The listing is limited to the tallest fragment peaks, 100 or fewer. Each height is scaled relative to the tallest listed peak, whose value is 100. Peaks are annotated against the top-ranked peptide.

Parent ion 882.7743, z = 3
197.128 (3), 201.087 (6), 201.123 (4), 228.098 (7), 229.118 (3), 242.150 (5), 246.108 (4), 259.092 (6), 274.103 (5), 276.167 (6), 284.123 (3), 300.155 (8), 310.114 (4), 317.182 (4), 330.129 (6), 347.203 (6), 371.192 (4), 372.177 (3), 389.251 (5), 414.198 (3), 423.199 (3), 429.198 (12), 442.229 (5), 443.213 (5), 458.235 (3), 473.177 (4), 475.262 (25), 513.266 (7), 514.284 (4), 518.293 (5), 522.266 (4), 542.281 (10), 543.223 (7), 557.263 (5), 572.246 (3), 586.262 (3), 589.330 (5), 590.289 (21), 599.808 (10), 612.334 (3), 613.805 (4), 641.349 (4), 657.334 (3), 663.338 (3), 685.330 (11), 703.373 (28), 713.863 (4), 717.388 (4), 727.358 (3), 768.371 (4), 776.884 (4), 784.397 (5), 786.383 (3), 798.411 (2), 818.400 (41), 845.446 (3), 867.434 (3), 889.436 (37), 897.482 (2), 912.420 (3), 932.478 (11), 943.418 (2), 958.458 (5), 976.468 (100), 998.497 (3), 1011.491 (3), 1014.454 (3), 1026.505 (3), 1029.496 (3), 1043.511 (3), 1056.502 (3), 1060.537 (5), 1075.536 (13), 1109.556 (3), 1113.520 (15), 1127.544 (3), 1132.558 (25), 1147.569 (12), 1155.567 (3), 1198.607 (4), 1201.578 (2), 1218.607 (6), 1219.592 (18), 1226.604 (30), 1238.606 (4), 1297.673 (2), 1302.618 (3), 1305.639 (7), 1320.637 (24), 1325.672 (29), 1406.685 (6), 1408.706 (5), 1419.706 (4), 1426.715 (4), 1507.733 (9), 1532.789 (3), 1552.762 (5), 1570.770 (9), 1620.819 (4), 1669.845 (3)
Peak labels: {"b(3)": 242.150, "b(4)": 371.192, "y(3)": 389.251, "b(5)": 442.229, "b(6)": 513.266, "y(4)": 518.293, "y(5)": 589.330, "b(7)": 612.334, "y(6)": 717.388, "b(8)": 727.358, "y(7)": 845.446, "y(16)-H2O++": 867.434, "y(8)": 932.478, "y(9)-NH3": 1043.511, "y(9)": 1060.537, "y(10)": 1147.569, "y(11)-NH3": 1201.578, "y(11)": 1218.607, "y(12)": 1305.639, "y(13)": 1406.685, "y(14)": 1507.733, "y(15)": 1620.819}
Best match: AAVEAAVDPAMITTSASQSQQAETRL - 99%
Modifications: none
Elemental formula: C109H184N32O42S
Protein match: Large ribosomal subunit protein uL29m (CTHT_0029680, G0S8F3)
Position in protein: 256-281
Species: Chaetomium thermophilum
Measured neutral mass: 2645.301 Da
Order taken from the database: A1-V3, P9-M11, T24-L26
Another precursor seems to contribute: VAEEIVYGHDLVTSGVSADLDQATR [z=3] - y(2) 276.167, b(3) 300.155, y(3) 347.203, b(4) 429.198, y(4) 475.262, b(5) 542.281, y(5) 590.289, b(6) 641.349, y(6) 703.373, y(7) 818.400, y(8) 889.436, y(9) 976.468, b(9) 998.497, y(10) 1075.536, b(10) 1113.520, y(11) 1132.558, y(12) 1219.592, b(11) 1226.604, y(13) 1320.637, b(12) 1325.672, y(14) 1419.706, b(13) 1426.715, y(15) 1532.789, b(15) 1570.770, b(16) 1669.845

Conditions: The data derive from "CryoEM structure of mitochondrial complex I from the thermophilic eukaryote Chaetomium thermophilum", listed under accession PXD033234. The sample derives from Thermochaetoides thermophila. The digestion used trypsin. Acquisition details: instrument Orbitrap Fusion Lumos, fragmentation HCD.